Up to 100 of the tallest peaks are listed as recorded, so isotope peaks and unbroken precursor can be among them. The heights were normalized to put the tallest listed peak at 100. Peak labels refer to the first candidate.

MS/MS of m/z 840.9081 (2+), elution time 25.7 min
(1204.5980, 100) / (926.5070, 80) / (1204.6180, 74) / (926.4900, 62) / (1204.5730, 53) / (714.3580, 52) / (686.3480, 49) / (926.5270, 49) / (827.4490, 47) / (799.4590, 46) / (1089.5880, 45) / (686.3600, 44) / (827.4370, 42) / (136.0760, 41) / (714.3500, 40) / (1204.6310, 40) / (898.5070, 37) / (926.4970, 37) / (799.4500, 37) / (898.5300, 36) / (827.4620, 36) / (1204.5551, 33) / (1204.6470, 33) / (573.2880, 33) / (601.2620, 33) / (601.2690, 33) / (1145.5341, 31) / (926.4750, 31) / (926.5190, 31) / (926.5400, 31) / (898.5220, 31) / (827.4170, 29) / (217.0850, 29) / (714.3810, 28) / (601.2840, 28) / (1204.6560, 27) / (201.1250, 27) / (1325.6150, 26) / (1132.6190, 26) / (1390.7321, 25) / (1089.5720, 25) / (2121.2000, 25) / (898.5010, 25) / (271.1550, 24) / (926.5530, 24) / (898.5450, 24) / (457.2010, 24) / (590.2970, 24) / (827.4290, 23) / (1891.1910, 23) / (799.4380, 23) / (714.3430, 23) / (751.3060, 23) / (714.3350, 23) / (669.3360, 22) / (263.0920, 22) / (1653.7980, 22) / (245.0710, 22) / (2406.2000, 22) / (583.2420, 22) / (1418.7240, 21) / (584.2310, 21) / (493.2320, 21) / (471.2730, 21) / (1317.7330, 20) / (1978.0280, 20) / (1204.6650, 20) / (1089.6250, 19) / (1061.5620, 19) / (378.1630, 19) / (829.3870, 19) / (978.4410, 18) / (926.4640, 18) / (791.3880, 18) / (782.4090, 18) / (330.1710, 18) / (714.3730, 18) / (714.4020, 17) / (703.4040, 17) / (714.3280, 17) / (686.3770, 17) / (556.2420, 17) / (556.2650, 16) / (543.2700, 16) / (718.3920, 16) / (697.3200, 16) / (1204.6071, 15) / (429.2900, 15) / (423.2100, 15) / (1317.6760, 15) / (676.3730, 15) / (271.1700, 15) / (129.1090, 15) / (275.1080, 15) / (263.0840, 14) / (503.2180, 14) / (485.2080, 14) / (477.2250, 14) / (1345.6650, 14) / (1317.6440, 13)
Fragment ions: 263.08 is y(2) +DE, 477.23 is y(4) +IT, 601.27 is b(6), 714.35 is b(7) +I, 827.44 is b(8) +L, 926.51 is b(9) +V, 1089.57 is b(10) +Y, 1204.60 is b(11) +D, 1317.68 is b(12) +I, 1418.72 is b(13) +T, 697.32 is b(7)-NH3, 686.36 is a(7), 799.44 is a(8), 898.51 is a(9), 1390.73 is a(13), 136.08 is imm(Y)
Potential peptides: {"RDSNGAILVYDITDE": "99%"}
PTMs: none
Molecular formula: C71H113N19O28
Monoisotopic mass: 1679.8002 Da
Bond coverage: 8 of 14
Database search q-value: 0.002
Protein: Ras-related protein Rab-21 (RAB21, Q9UL25)
Position in protein: 90-104
Species: Homo sapiens
Stretches of unproven order: R1-A6, D14-E15

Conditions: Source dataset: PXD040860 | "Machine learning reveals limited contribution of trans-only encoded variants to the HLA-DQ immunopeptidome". In terms of species, the sample is from Homo sapiens. Recorded for this sample: run type: fraction series; strain: IHW09013; material: HLA-homozygous B lymphoblastoid cells; medium: RPMI with 15% fetal bovine serum and sodium pyruvate; extract: HLA-DQ-bound peptides (SPVL3 antibody affinity eluate); fraction: RP-HPLC fraction 23. No protease was added before measurement. Measurements were performed with TripleTOF 5600 as the instrument.